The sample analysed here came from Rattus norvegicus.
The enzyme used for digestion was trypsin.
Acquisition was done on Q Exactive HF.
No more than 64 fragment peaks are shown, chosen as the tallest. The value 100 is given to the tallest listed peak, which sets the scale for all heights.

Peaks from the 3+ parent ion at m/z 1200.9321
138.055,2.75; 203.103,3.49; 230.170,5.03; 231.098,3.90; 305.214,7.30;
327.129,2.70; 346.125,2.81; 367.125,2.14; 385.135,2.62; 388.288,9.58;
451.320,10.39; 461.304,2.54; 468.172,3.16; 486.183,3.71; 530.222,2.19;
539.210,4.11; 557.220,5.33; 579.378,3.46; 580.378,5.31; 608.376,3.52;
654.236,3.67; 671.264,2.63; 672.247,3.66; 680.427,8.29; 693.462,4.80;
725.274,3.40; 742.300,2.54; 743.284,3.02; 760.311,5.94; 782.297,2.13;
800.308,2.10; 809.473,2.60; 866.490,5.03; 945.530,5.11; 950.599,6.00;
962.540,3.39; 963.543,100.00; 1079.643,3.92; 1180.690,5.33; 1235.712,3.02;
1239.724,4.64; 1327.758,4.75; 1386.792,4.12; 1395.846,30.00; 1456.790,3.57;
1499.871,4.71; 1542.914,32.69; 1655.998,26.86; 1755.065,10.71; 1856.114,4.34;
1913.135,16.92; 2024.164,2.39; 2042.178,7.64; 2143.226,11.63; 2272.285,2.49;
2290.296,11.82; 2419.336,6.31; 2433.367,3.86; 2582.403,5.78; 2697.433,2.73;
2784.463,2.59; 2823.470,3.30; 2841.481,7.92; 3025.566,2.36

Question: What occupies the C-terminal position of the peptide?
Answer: The residue is lysine (K).

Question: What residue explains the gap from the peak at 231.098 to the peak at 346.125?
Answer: Subtraction gives 115.027, which matches the residue mass of aspartate (D) (115.027).

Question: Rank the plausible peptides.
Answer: TEDGTANAGSDYEFTEGTVIFK[TMTpro]PGETQK[TMTpro] (prob. 99%)

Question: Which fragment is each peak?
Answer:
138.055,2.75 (?); 203.103,3.49 (a2); 230.170,5.03 (?); 231.098,3.90 (b2); 305.214,7.30 (tag ion);
327.129,2.70 (?); 346.125,2.81 (b3); 367.125,2.14 (?); 385.135,2.62 (b4-H2O); 388.288,9.58 (?);
451.320,10.39 (y1); 461.304,2.54 (?); 468.172,3.16 (?); 486.183,3.71 (b5-H2O); 530.222,2.19 (?);
539.210,4.11 (?); 557.220,5.33 (b6-H2O); 579.378,3.46 (y2); 580.378,5.31 (int. FK[TMTpro]); 608.376,3.52 (?);
654.236,3.67 (?); 671.264,2.63 (b7-H2O); 672.247,3.66 (b7-NH3); 680.427,8.29 (y3); 693.462,4.80 (int. IFK[TMTpro]);
725.274,3.40 (?); 742.300,2.54 (b8-H2O); 743.284,3.02 (b8-NH3); 760.311,5.94 (b8); 782.297,2.13 (?);
800.308,2.10 (b9-NH3); 809.473,2.60 (y4); 866.490,5.03 (y5); 945.530,5.11 (y6-H2O); 950.599,6.00 (?);
962.540,3.39 (?); 963.543,100.00 (y6); 1079.643,3.92 (?); 1180.690,5.33 (?); 1235.712,3.02 (?);
1239.724,4.64 (?); 1327.758,4.75 (?); 1386.792,4.12 (?); 1395.846,30.00 (y7); 1456.790,3.57 (?);
1499.871,4.71 (?); 1542.914,32.69 (y8); 1655.998,26.86 (y9); 1755.065,10.71 (y10); 1856.114,4.34 (y11);
1913.135,16.92 (y12); 2024.164,2.39 (y13-H2O); 2042.178,7.64 (y13); 2143.226,11.63 (y14); 2272.285,2.49 (y15-H2O);
2290.296,11.82 (y15); 2419.336,6.31 (y16); 2433.367,3.86 (?); 2582.403,5.78 (y17); 2697.433,2.73 (y18);
2784.463,2.59 (y19); 2823.470,3.30 (y20-H2O); 2841.481,7.92 (y20); 3025.566,2.36 (?)

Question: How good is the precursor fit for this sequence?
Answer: The theoretical m/z is 1200.9328, which gives an error of -0.5 ppm.

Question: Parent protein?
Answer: Sodium/calcium exchanger 1 (Slc8a1, Q01728), residues 443 to 470.